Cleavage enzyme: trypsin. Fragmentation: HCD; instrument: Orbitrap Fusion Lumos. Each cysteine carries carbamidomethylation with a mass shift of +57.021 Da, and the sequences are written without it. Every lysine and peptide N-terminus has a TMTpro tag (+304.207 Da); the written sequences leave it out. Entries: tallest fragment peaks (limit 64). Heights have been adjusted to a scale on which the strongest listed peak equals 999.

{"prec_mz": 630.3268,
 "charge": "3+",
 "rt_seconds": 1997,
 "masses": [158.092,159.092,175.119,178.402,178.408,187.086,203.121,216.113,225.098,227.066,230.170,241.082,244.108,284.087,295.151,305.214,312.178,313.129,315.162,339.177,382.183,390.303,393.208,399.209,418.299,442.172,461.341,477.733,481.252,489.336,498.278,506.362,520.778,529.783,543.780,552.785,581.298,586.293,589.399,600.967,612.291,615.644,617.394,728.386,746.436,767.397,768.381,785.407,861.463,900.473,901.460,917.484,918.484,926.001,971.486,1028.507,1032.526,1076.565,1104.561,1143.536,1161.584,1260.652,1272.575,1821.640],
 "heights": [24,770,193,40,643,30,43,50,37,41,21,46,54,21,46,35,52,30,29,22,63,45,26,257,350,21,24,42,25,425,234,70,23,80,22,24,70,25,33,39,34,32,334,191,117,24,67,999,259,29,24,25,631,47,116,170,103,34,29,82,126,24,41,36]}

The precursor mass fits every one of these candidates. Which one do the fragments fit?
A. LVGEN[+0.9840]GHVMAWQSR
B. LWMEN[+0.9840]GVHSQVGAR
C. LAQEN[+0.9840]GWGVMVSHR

C
Matched b and y ion counts: 2 for A, 2 for B and 21 for C.

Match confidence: 0.99
Fragment matches:
- 785.407: y7
- 159.092: imm(W)
- 918.484: b6
- 489.336: b2
- 418.299: b1
- 617.394: b3
- 861.463: b5
- 399.209: y3
- 498.278: y4
- 175.119: y1
- 728.386: y6
- 1028.507: y9
- 1161.584: b8
- 746.436: b4
- 971.486: y8
- 1143.536: y10
- 768.381: y7-NH3
- 382.183: y3-NH3
- 244.108: int GW
- 312.178: y2
- 216.113: int GW-CO
- 295.151: y2-NH3
- 390.303: a1
- 477.733: y8-NH3++
- 1272.575: y11
- 225.098: int SH
- 305.214: cleaved tag
- 1076.565: a7
- 612.291: y5-NH3
- 589.399: a3
- 1104.561: b7
- 315.162: y5++
- 900.473: b6-H2O
- 393.208: y7++
- 481.252: y4-NH3
- 1260.652: b9
- 461.341: a2
- 901.460: b6-NH3
- 158.092: y1-NH3
- 767.397: y7-H2O